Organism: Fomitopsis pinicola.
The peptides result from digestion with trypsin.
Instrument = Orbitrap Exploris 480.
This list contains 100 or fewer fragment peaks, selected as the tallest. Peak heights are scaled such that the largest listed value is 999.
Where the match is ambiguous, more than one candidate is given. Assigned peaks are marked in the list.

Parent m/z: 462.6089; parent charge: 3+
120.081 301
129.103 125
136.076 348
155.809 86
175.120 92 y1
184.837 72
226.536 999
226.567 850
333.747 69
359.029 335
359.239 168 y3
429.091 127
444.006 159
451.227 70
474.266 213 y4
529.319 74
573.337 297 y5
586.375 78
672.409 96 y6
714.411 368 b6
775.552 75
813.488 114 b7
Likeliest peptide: TRLTLEVVDAIR (confidence 0.90)
Mods: none
Formula: C60H108N18O19
Error: +0.8 ppm
Matched intensity: 26%
From protein: NADH:flavin oxidoreductase/NADH oxidase N-terminal domain-containing protein (FOMPIDRAFT_43421, S8EJL0)
Location: 240-251
Order not fixed by the main ion series: T1-E6, A10-I11